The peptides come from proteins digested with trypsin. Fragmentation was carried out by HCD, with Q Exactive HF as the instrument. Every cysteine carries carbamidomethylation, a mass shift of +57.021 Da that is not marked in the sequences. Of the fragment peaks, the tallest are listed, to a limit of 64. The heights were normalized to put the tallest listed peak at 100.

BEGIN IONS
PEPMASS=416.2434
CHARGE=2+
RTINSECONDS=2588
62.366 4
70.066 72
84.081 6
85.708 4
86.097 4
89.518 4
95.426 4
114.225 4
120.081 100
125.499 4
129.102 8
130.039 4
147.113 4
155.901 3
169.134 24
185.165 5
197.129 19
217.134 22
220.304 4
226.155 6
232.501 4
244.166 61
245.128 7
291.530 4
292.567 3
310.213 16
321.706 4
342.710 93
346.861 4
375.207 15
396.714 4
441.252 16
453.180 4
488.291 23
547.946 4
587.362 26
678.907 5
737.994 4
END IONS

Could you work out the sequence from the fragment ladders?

The neutral mass is 830.472 Da for the 2+ precursor at m/z 416.2434.

y ladder from the C-terminus, baseline water + proton = 19.018:
y1 147.113: +128.095 = K
y2 244.166: +97.053 = P
y3 375.207: +131.041 = M
y4 488.291: +113.084 = L/I
y5 587.362: +99.071 = V
Whole peptide (MH+) minus the last y ion: 244.12 = possibly F + P, or L/I + M

Reading, N- to C-terminus: <gap 244.12>VLMPK (unresolved stretches are given as masses). L is written for L/I.

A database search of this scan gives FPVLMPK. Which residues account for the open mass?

The gap of 244.12 is FP, calculated 244.121.
The whole peptide comes to 830.472 Da, against 830.472 measured.

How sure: 0.99
Assignments:
* 147.113 = y1
* 244.166 = y2
* 375.207 = y3
* 488.291 = y4
* 587.362 = y5
* 342.710 = y6²⁺
* 245.128 = b2
* 129.102 = y1-H2O
* 226.155 = y2-H2O
* 217.134 = a2
* 169.134 = int(PV-CO)
* 197.129 = int(PV)
* 310.213 = int(PVL)
* 441.252 = int(PVLM)
* 70.066 = P immonium
* 84.081 = K-NH3 immonium
* 86.097 = L/I immonium
* 120.081 = F immonium